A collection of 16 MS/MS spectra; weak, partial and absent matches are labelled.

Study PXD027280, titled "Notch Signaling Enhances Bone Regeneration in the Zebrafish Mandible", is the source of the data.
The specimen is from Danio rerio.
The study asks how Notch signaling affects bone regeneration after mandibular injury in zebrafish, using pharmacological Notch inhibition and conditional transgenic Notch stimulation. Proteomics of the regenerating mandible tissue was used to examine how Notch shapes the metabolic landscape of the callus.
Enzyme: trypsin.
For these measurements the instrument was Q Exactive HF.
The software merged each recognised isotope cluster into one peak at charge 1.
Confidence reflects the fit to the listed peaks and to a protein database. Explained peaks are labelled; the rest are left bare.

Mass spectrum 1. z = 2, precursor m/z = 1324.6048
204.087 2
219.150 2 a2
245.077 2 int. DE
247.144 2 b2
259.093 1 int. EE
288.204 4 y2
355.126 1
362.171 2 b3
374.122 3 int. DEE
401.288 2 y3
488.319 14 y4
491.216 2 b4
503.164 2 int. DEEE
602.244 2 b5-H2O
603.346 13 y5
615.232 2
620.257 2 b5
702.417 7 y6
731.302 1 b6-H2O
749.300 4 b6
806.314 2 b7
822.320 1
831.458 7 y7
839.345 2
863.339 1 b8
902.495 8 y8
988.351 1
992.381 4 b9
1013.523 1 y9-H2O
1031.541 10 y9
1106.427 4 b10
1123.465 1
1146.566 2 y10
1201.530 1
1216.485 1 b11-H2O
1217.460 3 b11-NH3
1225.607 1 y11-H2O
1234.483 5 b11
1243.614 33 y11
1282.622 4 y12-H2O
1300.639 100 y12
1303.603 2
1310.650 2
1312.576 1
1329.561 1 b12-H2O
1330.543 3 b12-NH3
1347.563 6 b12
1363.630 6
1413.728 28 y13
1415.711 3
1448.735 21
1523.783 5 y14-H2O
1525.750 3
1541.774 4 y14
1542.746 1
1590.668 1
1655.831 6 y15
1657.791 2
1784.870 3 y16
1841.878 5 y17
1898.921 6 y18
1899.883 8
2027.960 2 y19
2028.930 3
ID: FVDEEEGGENQLGPDEAEVDSLIR via the M+1 peak (secure)
Cleavages seen: 21 of 23; Measured neutral mass: 2647.195 Da (M+1 peak)

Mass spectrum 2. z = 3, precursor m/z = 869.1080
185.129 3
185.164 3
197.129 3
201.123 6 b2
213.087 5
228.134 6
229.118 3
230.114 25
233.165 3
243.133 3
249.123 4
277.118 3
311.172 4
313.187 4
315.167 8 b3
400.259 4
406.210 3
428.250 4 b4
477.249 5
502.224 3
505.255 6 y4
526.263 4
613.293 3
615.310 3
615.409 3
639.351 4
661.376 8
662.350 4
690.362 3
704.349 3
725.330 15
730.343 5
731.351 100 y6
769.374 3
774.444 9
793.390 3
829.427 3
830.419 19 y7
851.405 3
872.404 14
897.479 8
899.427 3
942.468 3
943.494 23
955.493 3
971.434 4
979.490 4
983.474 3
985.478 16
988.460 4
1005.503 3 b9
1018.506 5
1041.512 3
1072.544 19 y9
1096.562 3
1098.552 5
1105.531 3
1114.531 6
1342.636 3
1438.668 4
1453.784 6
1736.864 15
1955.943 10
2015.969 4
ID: LSNLVEFMAANNNLELVPEGLC(cam)R via the M+2 peak (probable)
Cleavages seen: 8 of 22; Measured neutral mass: 2604.302 Da (M+2 peak)

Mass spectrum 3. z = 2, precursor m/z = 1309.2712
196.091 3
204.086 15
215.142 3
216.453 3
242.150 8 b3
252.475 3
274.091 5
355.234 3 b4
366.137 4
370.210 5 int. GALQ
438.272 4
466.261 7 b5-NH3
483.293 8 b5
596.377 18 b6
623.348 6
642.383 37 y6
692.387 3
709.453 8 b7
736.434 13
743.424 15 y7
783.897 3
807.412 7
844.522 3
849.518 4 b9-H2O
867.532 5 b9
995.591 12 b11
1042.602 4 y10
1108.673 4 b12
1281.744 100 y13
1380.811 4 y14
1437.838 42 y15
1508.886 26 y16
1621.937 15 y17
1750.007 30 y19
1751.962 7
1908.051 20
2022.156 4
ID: LGALQLLSAGAIAGVPAASLVTPADVIK via the M+1 peak (secure)
Cleavages seen: 14 of 27; Measured neutral mass: 2616.528 Da (M+1 peak)

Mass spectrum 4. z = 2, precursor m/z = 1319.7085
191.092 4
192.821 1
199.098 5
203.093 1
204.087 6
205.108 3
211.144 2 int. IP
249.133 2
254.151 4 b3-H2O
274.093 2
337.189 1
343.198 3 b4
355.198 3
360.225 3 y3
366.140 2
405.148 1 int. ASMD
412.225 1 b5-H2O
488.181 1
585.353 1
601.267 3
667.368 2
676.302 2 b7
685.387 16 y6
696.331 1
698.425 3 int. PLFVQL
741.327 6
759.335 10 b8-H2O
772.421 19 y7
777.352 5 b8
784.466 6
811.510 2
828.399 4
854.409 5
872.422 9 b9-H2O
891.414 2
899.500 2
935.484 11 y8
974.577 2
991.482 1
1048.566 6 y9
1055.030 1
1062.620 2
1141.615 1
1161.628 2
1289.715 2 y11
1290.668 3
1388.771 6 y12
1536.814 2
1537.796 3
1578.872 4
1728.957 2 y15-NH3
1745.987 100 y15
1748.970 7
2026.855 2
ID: GTIASMDTIPLFVQLLYSPLDNVK via the M+3 peak (probable)
Cleavages seen: 11 of 23; Measured neutral mass: 2637.402 Da (M+3 peak)

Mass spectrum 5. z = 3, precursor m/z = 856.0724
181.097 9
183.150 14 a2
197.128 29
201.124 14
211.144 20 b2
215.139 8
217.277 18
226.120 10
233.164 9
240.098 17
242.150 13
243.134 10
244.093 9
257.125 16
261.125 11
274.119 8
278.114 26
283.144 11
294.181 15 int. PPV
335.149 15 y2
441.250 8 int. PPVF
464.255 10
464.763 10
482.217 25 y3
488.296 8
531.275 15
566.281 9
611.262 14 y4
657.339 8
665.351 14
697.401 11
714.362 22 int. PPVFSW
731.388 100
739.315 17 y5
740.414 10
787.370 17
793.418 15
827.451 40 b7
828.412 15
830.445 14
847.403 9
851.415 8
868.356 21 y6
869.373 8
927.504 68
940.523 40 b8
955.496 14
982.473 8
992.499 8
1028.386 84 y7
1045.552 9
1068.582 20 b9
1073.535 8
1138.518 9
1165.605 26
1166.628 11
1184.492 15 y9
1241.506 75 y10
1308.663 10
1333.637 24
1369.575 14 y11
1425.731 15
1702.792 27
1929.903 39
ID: IPPVFSWLQQQGGVC(cam)EQEFC(cam)R via the M+1 peak (secure)
Cleavages seen: 13 of 20; Measured neutral mass: 2565.195 Da (M+1 peak)

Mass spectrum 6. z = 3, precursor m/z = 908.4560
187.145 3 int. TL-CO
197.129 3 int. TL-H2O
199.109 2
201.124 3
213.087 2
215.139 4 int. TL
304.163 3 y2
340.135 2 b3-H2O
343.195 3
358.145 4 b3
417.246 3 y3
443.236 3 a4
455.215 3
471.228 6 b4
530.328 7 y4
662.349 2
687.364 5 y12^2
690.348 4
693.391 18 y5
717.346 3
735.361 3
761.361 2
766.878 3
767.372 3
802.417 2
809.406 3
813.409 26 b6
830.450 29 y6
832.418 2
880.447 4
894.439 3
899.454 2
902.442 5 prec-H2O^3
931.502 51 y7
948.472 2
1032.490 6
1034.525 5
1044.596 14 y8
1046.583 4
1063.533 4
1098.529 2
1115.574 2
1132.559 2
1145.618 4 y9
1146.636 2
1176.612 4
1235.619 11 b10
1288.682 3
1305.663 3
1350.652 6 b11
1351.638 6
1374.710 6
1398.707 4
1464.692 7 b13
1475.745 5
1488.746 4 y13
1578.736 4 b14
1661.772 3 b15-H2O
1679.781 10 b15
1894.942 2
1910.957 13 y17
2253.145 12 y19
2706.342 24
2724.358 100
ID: C(pyrocam)TLIWRPPLDDGGNTITHYIIER (favoured)
Measured neutral mass: 2722.346 Da

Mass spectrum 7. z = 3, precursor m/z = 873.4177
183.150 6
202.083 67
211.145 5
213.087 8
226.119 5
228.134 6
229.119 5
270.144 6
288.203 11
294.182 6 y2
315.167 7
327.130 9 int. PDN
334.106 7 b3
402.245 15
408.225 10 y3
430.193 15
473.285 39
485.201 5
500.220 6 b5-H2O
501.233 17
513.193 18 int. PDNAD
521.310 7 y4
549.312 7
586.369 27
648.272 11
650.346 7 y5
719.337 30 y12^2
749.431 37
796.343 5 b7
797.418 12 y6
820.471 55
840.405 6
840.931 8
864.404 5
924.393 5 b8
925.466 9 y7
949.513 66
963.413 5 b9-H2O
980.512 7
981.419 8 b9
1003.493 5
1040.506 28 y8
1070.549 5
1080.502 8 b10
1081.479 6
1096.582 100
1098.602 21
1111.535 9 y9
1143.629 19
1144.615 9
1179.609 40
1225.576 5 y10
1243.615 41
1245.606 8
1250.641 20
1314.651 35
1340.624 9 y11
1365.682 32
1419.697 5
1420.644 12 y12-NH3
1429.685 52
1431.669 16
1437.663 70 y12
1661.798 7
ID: EGM(ox)ALFMQGVVPDNADQFEINFK via the M+2 peak (probable)
Cleavages seen: 16 of 22; Measured neutral mass: 2617.231 Da (M+2 peak)

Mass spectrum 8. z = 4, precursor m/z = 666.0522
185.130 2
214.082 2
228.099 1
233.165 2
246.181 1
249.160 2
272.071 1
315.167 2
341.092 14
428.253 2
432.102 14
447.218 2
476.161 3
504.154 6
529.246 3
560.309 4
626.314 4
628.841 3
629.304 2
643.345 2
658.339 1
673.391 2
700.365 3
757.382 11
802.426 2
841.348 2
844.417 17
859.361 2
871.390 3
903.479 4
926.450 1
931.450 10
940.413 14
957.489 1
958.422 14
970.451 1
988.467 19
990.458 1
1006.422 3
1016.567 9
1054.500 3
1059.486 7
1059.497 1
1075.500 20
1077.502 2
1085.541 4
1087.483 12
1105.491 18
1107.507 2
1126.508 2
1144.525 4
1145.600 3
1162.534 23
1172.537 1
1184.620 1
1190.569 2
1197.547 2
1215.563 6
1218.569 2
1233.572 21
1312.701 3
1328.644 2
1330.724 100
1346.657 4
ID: unidentified
Measured neutral mass: 2660.180 Da

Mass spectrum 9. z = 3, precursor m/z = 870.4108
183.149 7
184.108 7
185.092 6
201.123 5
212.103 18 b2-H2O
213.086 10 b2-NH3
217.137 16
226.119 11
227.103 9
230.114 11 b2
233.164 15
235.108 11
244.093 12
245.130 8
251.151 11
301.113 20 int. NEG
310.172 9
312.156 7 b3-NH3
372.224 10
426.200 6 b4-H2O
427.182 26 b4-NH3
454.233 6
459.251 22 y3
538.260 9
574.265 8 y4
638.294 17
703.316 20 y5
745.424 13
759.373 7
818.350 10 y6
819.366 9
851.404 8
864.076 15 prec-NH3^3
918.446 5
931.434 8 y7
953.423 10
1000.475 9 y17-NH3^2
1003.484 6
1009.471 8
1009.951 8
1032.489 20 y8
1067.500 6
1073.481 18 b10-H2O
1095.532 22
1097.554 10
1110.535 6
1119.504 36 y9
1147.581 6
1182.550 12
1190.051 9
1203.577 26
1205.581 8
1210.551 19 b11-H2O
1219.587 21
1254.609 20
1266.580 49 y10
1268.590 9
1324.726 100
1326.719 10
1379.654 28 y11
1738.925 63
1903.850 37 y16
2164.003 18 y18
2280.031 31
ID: QTVDFLSNEGHIFSTIDEDHFR via the M+2 peak (probable) or QTVDFLSN(deam)EGHIFSTIDEDHFR via the M+1 peak (outside chance)
The extra dalton could be deamidation or an isotope peak.
Cleavages seen: 12 of 21; Measured neutral mass: 2608.211 Da (M+2 peak)

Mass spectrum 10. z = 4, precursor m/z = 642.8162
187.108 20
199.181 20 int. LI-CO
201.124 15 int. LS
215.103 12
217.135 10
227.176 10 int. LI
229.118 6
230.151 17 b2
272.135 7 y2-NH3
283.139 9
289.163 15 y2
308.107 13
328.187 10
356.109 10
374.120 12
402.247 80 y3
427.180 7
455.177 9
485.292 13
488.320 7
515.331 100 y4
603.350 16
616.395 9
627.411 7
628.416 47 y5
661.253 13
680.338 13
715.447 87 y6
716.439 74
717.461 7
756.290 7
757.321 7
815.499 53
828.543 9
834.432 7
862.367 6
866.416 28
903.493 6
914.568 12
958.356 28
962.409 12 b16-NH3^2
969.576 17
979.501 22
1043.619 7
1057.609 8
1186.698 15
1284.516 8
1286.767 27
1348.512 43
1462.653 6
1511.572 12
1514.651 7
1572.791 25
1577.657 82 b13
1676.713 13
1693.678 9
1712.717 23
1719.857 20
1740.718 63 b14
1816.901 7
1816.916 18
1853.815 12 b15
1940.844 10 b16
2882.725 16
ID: TKPESERM(ox)PC(cam)TEDYLSLILNR (uncertain) or TKP(ox)ESERMPC(cam)TEDYLSLILNR (outside chance) or TKPESERMP(ox)C(cam)TEDYLSLILNR (outside chance)
Localization is not certain.
Measured neutral mass: 2567.236 Da

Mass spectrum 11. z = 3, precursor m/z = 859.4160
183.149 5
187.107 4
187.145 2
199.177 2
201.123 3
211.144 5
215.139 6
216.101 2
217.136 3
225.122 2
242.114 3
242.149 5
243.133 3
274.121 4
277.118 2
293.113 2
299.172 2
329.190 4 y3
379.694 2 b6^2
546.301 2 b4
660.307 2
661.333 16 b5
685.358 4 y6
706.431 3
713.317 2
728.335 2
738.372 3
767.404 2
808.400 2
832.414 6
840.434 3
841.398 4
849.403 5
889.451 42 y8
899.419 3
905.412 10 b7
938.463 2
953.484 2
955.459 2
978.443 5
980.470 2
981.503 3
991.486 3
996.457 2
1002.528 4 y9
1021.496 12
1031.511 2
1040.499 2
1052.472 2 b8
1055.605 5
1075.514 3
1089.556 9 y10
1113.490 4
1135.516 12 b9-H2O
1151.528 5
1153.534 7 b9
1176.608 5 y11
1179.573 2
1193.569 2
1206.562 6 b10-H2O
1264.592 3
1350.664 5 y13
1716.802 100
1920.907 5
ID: RLFEDPM(ox)FTASSSSLGFNELGPR via the M+2 peak (probable)
Cleavages seen: 13 of 22; Measured neutral mass: 2575.226 Da (M+2 peak)

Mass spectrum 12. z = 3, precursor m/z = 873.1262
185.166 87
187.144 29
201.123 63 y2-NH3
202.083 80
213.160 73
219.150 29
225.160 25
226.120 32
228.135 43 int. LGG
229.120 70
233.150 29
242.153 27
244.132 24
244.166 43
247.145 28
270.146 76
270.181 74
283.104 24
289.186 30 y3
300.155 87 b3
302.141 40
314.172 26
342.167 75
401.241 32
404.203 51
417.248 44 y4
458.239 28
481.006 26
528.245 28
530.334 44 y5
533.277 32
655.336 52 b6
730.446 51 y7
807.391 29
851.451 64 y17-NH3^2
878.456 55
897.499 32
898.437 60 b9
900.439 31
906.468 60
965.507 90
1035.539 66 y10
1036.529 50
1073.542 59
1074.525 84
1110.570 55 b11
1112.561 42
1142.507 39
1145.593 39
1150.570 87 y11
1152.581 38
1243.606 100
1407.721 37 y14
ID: AEVQNLGGELVVSGLDSAM(ox)SLIQAAK via the M+1 peak (probable)
Cleavages seen: 11 of 25; Measured neutral mass: 2616.357 Da (M+1 peak)

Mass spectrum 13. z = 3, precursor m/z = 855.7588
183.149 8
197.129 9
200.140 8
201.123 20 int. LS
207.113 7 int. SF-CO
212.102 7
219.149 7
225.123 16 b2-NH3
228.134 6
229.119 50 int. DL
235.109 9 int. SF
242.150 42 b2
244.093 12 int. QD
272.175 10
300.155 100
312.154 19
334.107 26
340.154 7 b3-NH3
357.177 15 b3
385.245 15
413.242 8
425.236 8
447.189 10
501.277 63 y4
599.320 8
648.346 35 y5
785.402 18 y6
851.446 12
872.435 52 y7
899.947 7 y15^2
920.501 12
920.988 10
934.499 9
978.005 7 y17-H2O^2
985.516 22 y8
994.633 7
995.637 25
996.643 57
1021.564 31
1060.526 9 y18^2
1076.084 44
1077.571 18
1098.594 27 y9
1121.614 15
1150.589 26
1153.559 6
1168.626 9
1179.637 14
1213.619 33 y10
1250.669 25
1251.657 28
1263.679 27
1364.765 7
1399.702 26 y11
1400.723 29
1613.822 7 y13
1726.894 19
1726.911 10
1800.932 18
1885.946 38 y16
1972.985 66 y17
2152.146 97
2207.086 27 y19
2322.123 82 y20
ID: LQDSFSSGQTLWDLLSHFPQTR via the M+2 peak (secure)
Cleavages seen: 15 of 21; Measured neutral mass: 2564.255 Da (M+2 peak)

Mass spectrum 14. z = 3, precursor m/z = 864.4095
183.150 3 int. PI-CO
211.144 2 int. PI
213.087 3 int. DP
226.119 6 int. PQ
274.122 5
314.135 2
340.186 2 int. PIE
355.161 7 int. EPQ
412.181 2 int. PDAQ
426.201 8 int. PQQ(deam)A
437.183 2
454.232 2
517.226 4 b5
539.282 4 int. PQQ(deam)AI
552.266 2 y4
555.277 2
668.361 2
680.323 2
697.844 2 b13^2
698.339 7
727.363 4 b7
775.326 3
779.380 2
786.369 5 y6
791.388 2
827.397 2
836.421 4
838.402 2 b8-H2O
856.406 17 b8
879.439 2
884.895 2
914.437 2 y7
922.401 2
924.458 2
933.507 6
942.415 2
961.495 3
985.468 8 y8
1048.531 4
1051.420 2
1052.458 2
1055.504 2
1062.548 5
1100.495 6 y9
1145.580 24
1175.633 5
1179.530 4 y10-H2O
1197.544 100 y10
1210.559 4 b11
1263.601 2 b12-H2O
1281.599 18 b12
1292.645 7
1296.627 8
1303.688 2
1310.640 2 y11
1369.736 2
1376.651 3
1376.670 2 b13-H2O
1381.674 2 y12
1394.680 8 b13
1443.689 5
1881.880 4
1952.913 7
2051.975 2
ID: GTKDDPIEPQQ(deam)AIPDAQSFEFEK (uncertain) or GTKDDPIEPQ(deam)QAIPDAQSFEFEK (uncertain)
Localization is not certain.
Measured neutral mass: 2590.207 Da

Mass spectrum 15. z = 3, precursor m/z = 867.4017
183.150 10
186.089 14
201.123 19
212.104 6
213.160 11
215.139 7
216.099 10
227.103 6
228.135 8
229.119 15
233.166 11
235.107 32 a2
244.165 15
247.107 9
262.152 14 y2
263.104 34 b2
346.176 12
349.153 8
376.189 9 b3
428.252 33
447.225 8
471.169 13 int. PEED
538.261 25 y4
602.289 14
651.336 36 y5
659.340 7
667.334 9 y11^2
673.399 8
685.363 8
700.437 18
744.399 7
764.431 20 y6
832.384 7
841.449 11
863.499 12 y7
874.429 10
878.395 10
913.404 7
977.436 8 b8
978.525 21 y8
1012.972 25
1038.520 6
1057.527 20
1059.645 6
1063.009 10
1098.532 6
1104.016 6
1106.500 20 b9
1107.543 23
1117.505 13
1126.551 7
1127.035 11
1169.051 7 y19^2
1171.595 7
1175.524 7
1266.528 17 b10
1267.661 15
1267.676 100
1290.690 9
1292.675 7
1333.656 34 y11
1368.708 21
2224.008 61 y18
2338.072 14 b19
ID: DFLSC(cam)RPTEC(cam)PEEDVLLFESR via the M+1 peak (secure)
Cleavages seen: 11 of 20; Measured neutral mass: 2599.183 Da (M+1 peak)

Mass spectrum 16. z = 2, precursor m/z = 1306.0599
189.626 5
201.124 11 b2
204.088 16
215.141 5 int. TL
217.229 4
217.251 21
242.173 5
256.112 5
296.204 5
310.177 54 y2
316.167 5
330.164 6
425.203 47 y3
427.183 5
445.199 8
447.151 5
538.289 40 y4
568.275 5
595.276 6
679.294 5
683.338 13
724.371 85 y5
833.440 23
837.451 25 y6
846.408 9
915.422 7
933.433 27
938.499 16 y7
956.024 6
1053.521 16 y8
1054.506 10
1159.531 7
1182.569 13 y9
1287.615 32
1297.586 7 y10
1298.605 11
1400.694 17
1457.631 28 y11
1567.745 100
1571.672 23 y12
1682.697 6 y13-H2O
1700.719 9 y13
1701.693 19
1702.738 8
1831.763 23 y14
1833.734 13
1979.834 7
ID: VTLDDSFMENC(cam)DEDTLWLDYK via the M+2 peak (secure)
Cleavages seen: 14 of 20; Measured neutral mass: 2610.105 Da (M+2 peak)